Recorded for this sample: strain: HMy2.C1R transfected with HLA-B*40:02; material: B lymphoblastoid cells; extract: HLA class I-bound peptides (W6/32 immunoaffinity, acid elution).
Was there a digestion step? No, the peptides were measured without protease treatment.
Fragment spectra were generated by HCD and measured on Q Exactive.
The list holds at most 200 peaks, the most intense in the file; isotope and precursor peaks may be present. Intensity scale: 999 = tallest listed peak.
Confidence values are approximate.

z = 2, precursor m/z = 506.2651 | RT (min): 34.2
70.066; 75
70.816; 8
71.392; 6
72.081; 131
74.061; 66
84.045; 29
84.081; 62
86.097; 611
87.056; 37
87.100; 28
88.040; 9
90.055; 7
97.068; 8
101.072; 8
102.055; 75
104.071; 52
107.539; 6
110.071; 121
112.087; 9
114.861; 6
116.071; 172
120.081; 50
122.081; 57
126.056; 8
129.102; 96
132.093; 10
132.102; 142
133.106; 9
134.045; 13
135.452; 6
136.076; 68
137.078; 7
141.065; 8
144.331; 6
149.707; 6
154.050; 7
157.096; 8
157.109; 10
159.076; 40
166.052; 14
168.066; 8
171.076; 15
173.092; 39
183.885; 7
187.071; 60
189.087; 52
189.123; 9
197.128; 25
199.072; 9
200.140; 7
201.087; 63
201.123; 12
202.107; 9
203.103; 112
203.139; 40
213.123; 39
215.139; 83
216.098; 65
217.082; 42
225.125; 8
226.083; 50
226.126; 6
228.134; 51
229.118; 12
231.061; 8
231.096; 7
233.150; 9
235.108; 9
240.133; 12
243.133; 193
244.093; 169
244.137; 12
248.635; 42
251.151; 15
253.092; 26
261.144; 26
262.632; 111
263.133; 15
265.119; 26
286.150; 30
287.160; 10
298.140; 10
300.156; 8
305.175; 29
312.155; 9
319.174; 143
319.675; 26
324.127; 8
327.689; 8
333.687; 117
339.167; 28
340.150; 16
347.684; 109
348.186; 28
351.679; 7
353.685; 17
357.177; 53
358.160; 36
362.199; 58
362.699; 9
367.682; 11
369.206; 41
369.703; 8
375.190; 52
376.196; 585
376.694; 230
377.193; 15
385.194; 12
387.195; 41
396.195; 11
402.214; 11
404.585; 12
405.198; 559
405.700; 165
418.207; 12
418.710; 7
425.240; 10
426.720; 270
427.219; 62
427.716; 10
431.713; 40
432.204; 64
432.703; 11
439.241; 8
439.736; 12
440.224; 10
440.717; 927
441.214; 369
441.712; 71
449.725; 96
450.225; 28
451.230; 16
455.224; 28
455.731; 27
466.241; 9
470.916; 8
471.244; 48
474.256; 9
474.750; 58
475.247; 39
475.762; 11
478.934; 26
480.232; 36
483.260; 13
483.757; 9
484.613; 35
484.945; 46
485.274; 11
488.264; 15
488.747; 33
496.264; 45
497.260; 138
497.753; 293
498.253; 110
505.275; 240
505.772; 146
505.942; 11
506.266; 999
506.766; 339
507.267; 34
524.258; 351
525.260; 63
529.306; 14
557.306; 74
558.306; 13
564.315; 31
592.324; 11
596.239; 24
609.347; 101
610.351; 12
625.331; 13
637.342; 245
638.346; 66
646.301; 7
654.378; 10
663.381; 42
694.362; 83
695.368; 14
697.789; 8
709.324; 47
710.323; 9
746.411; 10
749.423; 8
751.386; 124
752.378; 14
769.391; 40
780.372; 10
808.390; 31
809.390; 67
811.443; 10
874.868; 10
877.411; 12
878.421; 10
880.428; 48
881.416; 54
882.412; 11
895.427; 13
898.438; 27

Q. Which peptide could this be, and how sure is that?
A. {"RETHLNEL": 0.99}

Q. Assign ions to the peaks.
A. 74.061 -> T immonium | 84.045 -> E-H2O immonium | 86.097 -> L/I immonium | 87.056 -> N immonium | 87.100 -> L/I immonium 13C | 102.055 -> E immonium | 110.071 -> H immonium | 112.087 -> R-NH3 immonium | 132.102 -> y1 | 133.106 -> y1 13C | 200.140 -> int. LN-CO | 203.103 -> int. ET-CO | 216.098 -> int. NE-CO | 226.083 -> int. NE-H2O | 228.134 -> int. LN | 231.096 -> int. ET | 243.133 -> y2-H2O | 244.093 -> int. NE | 244.137 -> y2-H2O 13C | 251.151 -> int. HL | 261.144 -> y2 | 262.632 -> b4++ | 263.133 -> b4++ 13C | 286.150 -> b2 | 319.174 -> b5++ | 319.675 -> b5++ 13C | 357.177 -> y3-H2O | 358.160 -> y3-NH3 | 367.682 -> b6-NH3++ | 375.190 -> y3 | 376.196 -> b6++ | 376.694 -> b6++ 13C | 377.193 -> b6++ 13C2 | 387.195 -> b3 | 431.713 -> b7-H2O++ | 432.204 -> b7-NH3++ | 432.703 -> b7-NH3++ 13C | 440.717 -> b7++ | 466.241 -> int. THLN | 471.244 -> y4-NH3 | 496.264 -> a4 | 497.260 -> parent-H2O++ | 497.753 -> parent-NH3++ | 498.253 -> parent-NH3++ 13C | 506.266 -> parent++ | 506.766 -> parent++ 13C | 507.267 -> parent++ 13C2 | 524.258 -> b4 | 525.260 -> b4 13C | 609.347 -> a5 | 610.351 -> a5 13C | 625.331 -> y5 | 637.342 -> b5 | 638.346 -> b5 13C | 751.386 -> b6 | 880.428 -> b7

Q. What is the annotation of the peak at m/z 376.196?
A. What appears at m/z 376.196 is b6++, namely the first 6 residues (RETHLN), charge 2+.

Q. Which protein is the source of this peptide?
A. SAM and SH3 domain-containing protein 3 (SASH3, O75995), residues 288 to 295.

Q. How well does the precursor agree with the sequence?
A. The error is +1.1 ppm, given a calculated m/z of 506.2645.

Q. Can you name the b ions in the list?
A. b2, b3, b4, b5, b6 and b7.